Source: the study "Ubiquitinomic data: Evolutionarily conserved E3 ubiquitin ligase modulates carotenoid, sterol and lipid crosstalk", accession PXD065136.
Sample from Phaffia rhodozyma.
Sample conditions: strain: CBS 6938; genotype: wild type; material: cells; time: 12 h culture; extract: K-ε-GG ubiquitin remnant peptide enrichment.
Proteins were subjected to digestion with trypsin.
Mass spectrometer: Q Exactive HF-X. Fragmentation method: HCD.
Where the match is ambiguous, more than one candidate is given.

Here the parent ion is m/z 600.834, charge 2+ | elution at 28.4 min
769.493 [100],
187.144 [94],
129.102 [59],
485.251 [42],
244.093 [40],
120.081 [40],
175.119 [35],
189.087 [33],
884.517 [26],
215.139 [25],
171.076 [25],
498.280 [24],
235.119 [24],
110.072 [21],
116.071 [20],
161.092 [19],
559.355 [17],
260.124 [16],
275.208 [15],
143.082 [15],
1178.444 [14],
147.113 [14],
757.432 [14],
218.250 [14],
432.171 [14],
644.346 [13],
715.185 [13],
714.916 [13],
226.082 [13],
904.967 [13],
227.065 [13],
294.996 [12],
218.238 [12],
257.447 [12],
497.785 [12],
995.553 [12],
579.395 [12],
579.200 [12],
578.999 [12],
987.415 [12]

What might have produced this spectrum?
STQDPINGLKK
Reliability: near certain, 99%

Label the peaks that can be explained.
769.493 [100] y7,
187.144 [94] ?,
129.102 [59] y1-H2O,
485.251 [42] ?,
244.093 [40] ?,
120.081 [40] ?,
175.119 [35] ?,
189.087 [33] b2,
884.517 [26] y8,
215.139 [25] ?,
171.076 [25] b2-H2O,
498.280 [24] y9-NH3++,
235.119 [24] ?,
110.072 [21] ?,
116.071 [20] ?,
161.092 [19] a2,
559.355 [17] y5,
260.124 [16] ?,
275.208 [15] y2,
143.082 [15] ?,
1178.444 [14] ?,
147.113 [14] y1,
757.432 [14] ?,
218.250 [14] ?,
432.171 [14] b4,
644.346 [13] ?,
715.185 [13] ?,
714.916 [13] ?,
226.082 [13] ?,
904.967 [13] ?,
227.065 [13] ?,
294.996 [12] ?,
218.238 [12] ?,
257.447 [12] ?,
497.785 [12] y9-H2O++,
995.553 [12] y9-NH3,
579.395 [12] ?,
579.200 [12] ?,
578.999 [12] ?,
987.415 [12] ?

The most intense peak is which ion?
That peak, m/z 769.493, is y7: the last 7 residues (PINGLKK), charge 1+.